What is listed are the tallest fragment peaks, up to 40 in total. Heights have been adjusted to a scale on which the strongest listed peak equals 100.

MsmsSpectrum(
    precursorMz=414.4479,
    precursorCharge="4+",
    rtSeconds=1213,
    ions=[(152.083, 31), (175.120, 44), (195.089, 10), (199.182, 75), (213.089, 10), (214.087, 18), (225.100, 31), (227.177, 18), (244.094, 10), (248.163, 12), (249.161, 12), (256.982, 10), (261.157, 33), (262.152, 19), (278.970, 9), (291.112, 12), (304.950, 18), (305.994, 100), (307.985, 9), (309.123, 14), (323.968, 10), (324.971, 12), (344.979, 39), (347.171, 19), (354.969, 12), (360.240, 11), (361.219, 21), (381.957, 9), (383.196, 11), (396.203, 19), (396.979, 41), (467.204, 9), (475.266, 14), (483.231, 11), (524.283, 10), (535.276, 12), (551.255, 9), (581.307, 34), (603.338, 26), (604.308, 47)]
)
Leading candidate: [+42.0106]-HEEKQDQHGYVSR (0.85); else other (0.15)
Modified residues: acetylation on the N-terminus; Share of listed intensity explained: 21%; Bond coverage: 6 of 12; Measured neutral mass: 1653.762 Da
Annotated peaks: {"175.120": "y1", "262.152": "y2", "361.219": "y3", "524.283": "y4", "581.307": "y5", "309.123": "b2", "291.112": "b2-H2O", "152.083": "a1"}

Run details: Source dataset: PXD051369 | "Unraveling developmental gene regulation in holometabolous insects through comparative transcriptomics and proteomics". Taxonomy: Bombyx mori. Sample details: material: whole animal; time: egg, freshly laid (white); stage: egg. The digest was prepared with trypsin. The mass spectrometer used was Orbitrap Exploris 480, with HCD as the fragmentation method.